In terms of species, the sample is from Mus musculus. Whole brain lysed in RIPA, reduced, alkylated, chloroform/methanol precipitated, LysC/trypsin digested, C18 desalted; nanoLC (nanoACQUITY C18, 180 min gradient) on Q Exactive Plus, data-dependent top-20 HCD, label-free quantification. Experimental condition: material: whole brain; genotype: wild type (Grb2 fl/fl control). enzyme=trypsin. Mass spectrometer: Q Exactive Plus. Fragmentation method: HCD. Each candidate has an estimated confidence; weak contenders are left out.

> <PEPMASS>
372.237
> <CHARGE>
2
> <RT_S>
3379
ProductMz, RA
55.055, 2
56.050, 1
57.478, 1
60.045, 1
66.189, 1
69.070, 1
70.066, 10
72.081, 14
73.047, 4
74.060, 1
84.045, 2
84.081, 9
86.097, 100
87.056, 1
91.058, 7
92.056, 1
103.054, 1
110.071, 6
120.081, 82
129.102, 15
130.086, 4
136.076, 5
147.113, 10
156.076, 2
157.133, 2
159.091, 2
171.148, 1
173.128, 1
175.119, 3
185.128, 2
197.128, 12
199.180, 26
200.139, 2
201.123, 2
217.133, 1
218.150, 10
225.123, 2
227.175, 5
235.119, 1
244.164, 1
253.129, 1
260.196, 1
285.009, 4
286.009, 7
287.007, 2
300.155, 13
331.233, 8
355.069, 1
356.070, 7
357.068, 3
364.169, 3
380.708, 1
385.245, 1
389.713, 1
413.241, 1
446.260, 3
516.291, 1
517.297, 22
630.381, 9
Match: LLADLAK, very likely
Cleavages seen: 6 of 6
Stretches of unproven order: none
Interpreted peaks:
* 86.097 = imm L/I
* 199.180 = a2
* 517.297 = y5
* 129.102 = y1-H2O
* 300.155 = int(LAD)
* 147.113 = y1
* 218.150 = y2
* 84.081 = imm K-NH3
* 630.381 = y6
* 331.233 = y3
* 227.175 = b2
* 130.086 = y1-NH3
* 446.260 = y4
* 200.139 = y2-H2O
* 157.133 = int(LA-CO)
* 185.128 = int(LA)
* 201.123 = y2-NH3
* 413.241 = b4
* 385.245 = a4